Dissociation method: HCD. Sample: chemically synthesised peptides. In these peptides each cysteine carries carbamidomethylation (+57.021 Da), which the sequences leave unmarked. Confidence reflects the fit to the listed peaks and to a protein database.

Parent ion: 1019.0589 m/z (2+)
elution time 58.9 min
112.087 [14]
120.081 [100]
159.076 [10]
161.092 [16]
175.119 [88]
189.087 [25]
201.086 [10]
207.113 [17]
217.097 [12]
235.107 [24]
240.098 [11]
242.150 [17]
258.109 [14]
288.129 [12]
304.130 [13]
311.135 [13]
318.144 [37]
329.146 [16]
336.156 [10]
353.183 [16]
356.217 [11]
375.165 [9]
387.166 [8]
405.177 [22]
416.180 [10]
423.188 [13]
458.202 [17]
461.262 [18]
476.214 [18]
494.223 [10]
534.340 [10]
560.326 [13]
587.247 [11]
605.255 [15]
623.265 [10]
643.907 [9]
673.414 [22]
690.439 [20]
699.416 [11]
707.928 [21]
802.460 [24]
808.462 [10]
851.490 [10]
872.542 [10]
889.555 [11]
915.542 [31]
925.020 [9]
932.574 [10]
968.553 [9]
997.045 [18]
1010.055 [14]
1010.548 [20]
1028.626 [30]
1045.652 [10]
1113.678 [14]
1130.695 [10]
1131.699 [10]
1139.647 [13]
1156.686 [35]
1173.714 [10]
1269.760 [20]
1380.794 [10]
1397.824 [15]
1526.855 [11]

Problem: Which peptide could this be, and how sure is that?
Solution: TSFSAEQLQLLELVFRR
Estimated confidence: 0.99

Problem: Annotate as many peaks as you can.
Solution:
y1+: 175.119
y5+: 690.439
y7+: 932.574
y8+: 1045.652
y9+: 1173.714
y10++: 643.907
y11++: 707.928
y14++: 851.490
y15++: 925.020
y16++: 968.553
b2+: 189.087
b3+: 336.156
b4+: 423.188
b5+: 494.223
b6+: 623.265
y3-NH3+: 461.262
y4-NH3+: 560.326
y5-NH3+: 673.414
y6-NH3+: 802.460
y7-NH3+: 915.542
y8-NH3+: 1028.626
y9-NH3+: 1156.686
y10-NH3+: 1269.760
y11-NH3+: 1397.824
y11-NH3++: 699.416
y12-NH3+: 1526.855
b3-H2O+: 318.144
b4-H2O+: 405.177
b5-H2O+: 476.214
b6-H2O+: 605.255
a2+: 161.092
precursor-H2O++: 1010.055
precursor-NH3++: 1010.548
int SA: 159.076
int AE: 201.086
int SF-CO: 207.113
int SF-H2O: 217.097
int SF: 235.107
int EQ-H2O: 240.098
int QL: 242.150
int EQ: 258.109
int AEQ-H2O: 311.135
int AEQ: 329.146
int LLE: 356.217
int SAEQ: 416.180
Imm-R-NH3: 112.087
Imm-F: 120.081